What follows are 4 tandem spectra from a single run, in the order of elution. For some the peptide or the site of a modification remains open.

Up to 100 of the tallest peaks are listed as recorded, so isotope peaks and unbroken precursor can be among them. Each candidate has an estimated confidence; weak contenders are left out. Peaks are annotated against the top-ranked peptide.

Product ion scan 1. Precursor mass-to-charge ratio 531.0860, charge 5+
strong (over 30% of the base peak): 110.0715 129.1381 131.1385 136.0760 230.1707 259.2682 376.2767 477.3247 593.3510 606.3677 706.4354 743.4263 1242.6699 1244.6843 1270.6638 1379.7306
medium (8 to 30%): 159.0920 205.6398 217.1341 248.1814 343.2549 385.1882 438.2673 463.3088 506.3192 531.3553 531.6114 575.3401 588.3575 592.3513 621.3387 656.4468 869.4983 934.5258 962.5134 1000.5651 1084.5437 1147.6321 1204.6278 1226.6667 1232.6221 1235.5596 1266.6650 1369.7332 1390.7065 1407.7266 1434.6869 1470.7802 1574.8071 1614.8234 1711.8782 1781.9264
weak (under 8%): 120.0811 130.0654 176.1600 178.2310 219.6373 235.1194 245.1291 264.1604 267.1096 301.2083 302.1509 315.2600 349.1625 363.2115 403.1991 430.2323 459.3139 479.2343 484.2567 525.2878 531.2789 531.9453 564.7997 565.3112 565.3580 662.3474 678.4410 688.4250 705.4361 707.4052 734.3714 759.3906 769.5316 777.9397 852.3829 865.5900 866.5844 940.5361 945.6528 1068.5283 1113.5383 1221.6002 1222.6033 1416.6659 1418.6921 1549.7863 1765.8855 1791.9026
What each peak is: -
Hits: unidentified
Observed mass: 2650.394 Da

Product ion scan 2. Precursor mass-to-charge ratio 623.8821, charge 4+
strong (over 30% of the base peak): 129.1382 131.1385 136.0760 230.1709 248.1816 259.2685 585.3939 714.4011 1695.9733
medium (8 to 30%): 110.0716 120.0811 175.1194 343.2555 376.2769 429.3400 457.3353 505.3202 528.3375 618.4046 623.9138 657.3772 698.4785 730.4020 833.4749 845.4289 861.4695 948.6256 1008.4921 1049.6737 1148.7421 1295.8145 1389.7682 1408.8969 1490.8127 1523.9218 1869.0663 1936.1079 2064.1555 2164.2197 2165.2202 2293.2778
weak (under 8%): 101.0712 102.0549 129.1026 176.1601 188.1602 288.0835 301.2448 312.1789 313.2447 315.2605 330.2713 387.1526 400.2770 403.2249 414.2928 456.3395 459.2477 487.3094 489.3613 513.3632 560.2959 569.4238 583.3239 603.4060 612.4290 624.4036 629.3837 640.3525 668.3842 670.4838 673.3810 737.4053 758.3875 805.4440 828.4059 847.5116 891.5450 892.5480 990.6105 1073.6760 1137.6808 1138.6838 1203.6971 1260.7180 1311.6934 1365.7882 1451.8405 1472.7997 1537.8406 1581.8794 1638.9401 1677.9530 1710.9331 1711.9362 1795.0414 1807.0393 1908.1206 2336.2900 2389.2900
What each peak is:
- 376.2769: y1 +K(tmt)
- 948.6256: y4 +NTK(tmt)
- 1049.6737: y5 +T
- 1148.7421: y6 +V
- 1295.8145: y7 +F
- 1408.8969: y8 +L
- 1523.9218: y9 +D
- 1638.9401: y10 +D
- 1695.9733: y11 +G
- 1795.0414: y12 +V
- 1908.1206: y13 +L
- 457.3353: b2 +K(tmt)V
- 585.3939: b3 +Q
- 698.4785: b4 +L
- 1677.9530: y11-H2O
- 330.2713: a1
- 429.3400: a2
- 670.4838: a4
- 288.0835: internal-GDD
- 387.1526: internal-VGDD
- 101.0712: imm Q
- 120.0811: imm F
- 230.1709: cleaved tag
- 129.1382: reporter ion
- 131.1385: reporter ion
Hits:
  K(tmt)VQLVGDDLFVTNTK(tmt)K(tmt) (probable)
  (tmt)-KVQLVGDDLFVTNTK(tmt)K(tmt) (outside chance)
Mass error: +0.4 ppm; Explained intensity: 40%; Observed mass: 2491.499 Da; Residues whose order the peaks leave open: K1-V2, N13-K15

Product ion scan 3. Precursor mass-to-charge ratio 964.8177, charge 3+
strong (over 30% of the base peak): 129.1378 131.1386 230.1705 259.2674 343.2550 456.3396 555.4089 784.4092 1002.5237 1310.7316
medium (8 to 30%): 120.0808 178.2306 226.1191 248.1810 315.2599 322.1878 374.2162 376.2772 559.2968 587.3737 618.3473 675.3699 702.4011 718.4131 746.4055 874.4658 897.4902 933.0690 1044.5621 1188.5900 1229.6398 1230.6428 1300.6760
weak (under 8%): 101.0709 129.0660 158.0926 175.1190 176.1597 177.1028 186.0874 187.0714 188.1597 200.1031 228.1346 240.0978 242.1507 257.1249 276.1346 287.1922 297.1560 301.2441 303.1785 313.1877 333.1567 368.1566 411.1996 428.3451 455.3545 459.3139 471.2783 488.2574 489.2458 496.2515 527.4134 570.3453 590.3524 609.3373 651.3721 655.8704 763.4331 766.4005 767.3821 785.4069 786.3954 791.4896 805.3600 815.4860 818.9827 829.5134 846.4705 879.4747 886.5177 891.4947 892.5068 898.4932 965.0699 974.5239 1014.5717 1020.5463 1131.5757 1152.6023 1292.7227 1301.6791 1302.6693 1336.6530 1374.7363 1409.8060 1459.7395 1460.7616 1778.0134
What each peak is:
- 175.1190: y1 +R
- 303.1785: y3 +GA
- 374.2162: y4 +A
- 488.2574: y5 +N
- 559.2968: y6 +A
- 784.4092: y8 +PQ
- 897.4902: y9 +L
- 1044.5621: y10 +F
- 1229.6398: y12 +GQ
- 1300.6760: y13 +A
- 287.1922: b1 +(tmt)-G
- 471.2783: b3 +PS
- 618.3473: b4 +F
- 675.3699: b5 +G
- 746.4055: b6 +A
- 874.4658: b7 +Q
- 1002.5237: b8 +Q
- 1131.5757: b9 +Q(deam)
- 1188.5900: b10 +G
- 158.0926: y1-NH3
- 767.3821: y8-NH3
- 590.3524: a4
- 718.4131: a6
- 846.4705: a7
- 974.5239: a8
- 200.1031: internal-AGA
- 257.1249: internal-GAQ
- 276.1346: internal-FGA
- 297.1560: internal-PQA
- 333.1567: internal-GFQ
- 411.1996: internal-PQAN
- 101.0709: imm Q
- 120.0808: imm F
- 230.1705: cleaved tag
- 129.1378: reporter ion
- 131.1386: reporter ion
- 785.4069: y8 isotope
- 898.4932: y9 isotope
- 1230.6428: y12 isotope
- 1301.6791: y13 isotope
Hits:
  (tmt)-GPSFGAQQQ(deam)GFQQAGQFLPQANAGAR selected as M+1 (probable)
Explained intensity: 48%; Observed mass: 2891.431 Da (M+1 peak); Residues whose order the peaks leave open: P2-S3, F11-Q13, G15-Q16, P19-Q20, G24-A25

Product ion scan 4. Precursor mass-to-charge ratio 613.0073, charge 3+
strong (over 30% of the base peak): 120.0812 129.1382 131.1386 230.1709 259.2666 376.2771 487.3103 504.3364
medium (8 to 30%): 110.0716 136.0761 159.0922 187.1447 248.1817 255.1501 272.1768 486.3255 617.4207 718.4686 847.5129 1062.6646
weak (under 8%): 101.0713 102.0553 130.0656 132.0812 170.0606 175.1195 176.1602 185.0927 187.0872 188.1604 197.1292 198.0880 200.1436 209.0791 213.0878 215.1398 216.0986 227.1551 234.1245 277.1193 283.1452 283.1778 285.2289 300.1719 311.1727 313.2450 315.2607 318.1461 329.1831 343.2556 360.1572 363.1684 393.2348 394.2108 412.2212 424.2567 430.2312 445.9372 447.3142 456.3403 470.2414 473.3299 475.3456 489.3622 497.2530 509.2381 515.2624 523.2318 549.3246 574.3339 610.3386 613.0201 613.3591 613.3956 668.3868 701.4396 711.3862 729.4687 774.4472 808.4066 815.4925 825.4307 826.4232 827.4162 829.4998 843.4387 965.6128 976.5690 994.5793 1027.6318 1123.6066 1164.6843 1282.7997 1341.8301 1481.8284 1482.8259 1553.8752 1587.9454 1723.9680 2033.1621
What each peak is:
- 376.2771: y1 +K(tmt)
- 504.3364: y2 +Q
- 617.4207: y3 +I
- 718.4686: y4 +T
- 847.5129: y5 +E
- 424.2567: y5++
- 994.5793: y6 +F
- 300.1719: b2 +WL
- 515.2624: b5 +GGT
- 843.4387: b8 +LTN
- 486.3255: y2-H2O
- 487.3103: y2-NH3
- 701.4396: y4-NH3
- 829.4998: y5-H2O
- 976.5690: y6-H2O
- 497.2530: b5-H2O
- 610.3386: b6-H2O
- 711.3862: b7-H2O
- 825.4307: b8-H2O
- 272.1768: a2
- 187.1447: internal-TL-CO
- 197.1292: internal-TL-H2O
- 198.0880: internal-TN-H2O
- 215.1398: internal-TL
- 216.0986: internal-TN
- 277.1193: internal-FE
- 311.1727: internal-LTN-H2O
- 329.1831: internal-LTN
- 363.1684: internal-TNF
- 430.2312: internal-TLTN
- 101.0713: imm Q
- 102.0553: imm E
- 120.0812: imm F
- 159.0922: imm W
- 230.1709: cleaved tag
- 129.1382: reporter ion
- 131.1386: reporter ion
Hits:
  WLGGTLTNFETIQK(tmt) (secure)
Mass error: +0.9 ppm; Explained intensity: 62%; Observed mass: 1836.000 Da; Residues whose order the peaks leave open: W1-L2, G3-T5, L6-N8

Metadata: Material from Bacillus subtilis PY79 was analysed. Sample conditions: strain: PY79; material: mature spores; extract: high pH reversed-phase peptide fraction; fraction: 6. Enzyme: trypsin. Data were collected on Orbitrap Fusion.